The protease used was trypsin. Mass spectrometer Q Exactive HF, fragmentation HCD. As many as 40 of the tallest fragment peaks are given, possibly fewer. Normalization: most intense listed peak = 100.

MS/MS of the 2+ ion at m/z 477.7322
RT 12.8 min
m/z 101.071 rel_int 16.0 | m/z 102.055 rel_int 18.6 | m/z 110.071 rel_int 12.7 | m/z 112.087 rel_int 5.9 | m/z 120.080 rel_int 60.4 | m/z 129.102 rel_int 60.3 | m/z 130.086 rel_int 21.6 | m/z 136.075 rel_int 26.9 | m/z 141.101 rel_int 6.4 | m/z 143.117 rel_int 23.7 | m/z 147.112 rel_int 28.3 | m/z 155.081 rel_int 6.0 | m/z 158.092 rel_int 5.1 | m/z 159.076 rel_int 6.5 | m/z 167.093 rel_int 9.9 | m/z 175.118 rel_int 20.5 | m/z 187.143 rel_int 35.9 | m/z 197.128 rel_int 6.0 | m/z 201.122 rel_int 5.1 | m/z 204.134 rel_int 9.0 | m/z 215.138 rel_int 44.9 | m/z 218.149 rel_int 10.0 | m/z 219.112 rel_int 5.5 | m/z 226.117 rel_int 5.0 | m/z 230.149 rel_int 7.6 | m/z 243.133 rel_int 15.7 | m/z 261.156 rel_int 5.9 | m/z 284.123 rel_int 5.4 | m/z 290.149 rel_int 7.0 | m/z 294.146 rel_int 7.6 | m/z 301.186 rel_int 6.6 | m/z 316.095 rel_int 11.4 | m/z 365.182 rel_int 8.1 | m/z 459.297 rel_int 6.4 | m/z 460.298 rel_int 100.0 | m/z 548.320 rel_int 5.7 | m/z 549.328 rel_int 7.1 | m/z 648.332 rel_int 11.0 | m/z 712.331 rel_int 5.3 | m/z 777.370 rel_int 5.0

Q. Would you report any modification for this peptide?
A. Yes, it has oxidation on M7.

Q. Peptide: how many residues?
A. Peptide length = 8 residues.

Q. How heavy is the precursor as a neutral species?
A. Subtract 1.00728 from the m/z and multiply the result by 2: 953.450 Da.

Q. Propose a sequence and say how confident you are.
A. LEEAFAM[+15.9949]K
Assignment confidence: almost certain
Competing matches: none found

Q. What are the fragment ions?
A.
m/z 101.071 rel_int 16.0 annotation ? | m/z 102.055 rel_int 18.6 annotation immonium E | m/z 110.071 rel_int 12.7 annotation ? | m/z 112.087 rel_int 5.9 annotation ? | m/z 120.080 rel_int 60.4 annotation immonium F | m/z 129.102 rel_int 60.3 annotation y1-H2O+ | m/z 130.086 rel_int 21.6 annotation y1-NH3+ | m/z 136.075 rel_int 26.9 annotation ? | m/z 141.101 rel_int 6.4 annotation ? | m/z 143.117 rel_int 23.7 annotation ? | m/z 147.112 rel_int 28.3 annotation y1+ | m/z 155.081 rel_int 6.0 annotation ? | m/z 158.092 rel_int 5.1 annotation ? | m/z 159.076 rel_int 6.5 annotation ? | m/z 167.093 rel_int 9.9 annotation ? | m/z 175.118 rel_int 20.5 annotation ? | m/z 187.143 rel_int 35.9 annotation ? | m/z 197.128 rel_int 6.0 annotation ? | m/z 201.122 rel_int 5.1 annotation ? | m/z 204.134 rel_int 9.0 annotation ? | m/z 215.138 rel_int 44.9 annotation a2+ | m/z 218.149 rel_int 10.0 annotation ? | m/z 219.112 rel_int 5.5 annotation ? | m/z 226.117 rel_int 5.0 annotation ? | m/z 230.149 rel_int 7.6 annotation y2-CH4SO+ | m/z 243.133 rel_int 15.7 annotation b2+ | m/z 261.156 rel_int 5.9 annotation ? | m/z 284.123 rel_int 5.4 annotation ? | m/z 290.149 rel_int 7.0 annotation int(AFA) | m/z 294.146 rel_int 7.6 annotation y2+ | m/z 301.186 rel_int 6.6 annotation y3-CH4SO+ | m/z 316.095 rel_int 11.4 annotation ? | m/z 365.182 rel_int 8.1 annotation y3+ | m/z 459.297 rel_int 6.4 annotation ? | m/z 460.298 rel_int 100.0 annotation ? | m/z 548.320 rel_int 5.7 annotation ? | m/z 549.328 rel_int 7.1 annotation ? | m/z 648.332 rel_int 11.0 annotation y6-CH4SO+ | m/z 712.331 rel_int 5.3 annotation y6+ | m/z 777.370 rel_int 5.0 annotation y7-CH4SO+